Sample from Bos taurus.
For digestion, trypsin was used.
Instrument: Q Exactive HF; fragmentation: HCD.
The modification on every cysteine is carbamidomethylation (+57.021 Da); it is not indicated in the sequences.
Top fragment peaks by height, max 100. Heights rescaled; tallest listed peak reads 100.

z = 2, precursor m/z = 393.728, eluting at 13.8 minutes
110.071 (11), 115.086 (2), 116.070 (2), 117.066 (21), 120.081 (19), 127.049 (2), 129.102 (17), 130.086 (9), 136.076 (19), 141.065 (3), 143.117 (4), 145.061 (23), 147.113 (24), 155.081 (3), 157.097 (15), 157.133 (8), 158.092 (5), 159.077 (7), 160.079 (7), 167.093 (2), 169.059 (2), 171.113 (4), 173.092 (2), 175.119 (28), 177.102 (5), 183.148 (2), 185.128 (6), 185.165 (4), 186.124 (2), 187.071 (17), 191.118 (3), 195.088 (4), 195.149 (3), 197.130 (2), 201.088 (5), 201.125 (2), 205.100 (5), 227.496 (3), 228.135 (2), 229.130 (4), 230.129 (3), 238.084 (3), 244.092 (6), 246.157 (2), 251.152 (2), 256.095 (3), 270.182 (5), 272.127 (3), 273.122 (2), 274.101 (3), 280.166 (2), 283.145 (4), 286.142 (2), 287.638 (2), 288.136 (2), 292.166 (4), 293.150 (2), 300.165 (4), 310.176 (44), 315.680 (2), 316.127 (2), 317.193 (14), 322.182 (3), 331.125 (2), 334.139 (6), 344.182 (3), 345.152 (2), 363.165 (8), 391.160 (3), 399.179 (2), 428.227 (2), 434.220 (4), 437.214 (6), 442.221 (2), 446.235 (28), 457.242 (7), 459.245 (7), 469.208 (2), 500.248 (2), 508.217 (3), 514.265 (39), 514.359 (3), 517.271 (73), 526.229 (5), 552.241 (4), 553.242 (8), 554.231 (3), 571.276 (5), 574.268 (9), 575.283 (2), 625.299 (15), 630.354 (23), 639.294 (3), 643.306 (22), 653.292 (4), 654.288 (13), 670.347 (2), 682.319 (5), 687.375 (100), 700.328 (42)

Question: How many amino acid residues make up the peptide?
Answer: 8 amino acid residues.

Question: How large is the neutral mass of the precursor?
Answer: 785.441 Da, obtained as 2 × (m/z − 1.00728).

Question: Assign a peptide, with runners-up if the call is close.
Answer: VGLAEAAR (0.99)

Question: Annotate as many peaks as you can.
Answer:
- 175.119: y1
- 246.157: y2
- 317.193: y3
- 446.235: y4
- 517.271: y5
- 630.354: y6
- 315.680: y6^2
- 687.375: y7
- 157.097: b2
- 270.182: b3
- 158.092: y1-NH3
- 229.130: y2-NH3
- 300.165: y3-NH3
- 428.227: y4-H2O
- 500.248: y5-NH3
- 670.347: y7-NH3
- 129.102: a2
Likely also present: SGEGFYK, charge 2, m/z 394.18; its peaks: b2 145.061, y1 147.113, b3 274.101, y2 310.176, b4 331.125, y3 457.242, y4 514.265, y5 643.306, y6 700.328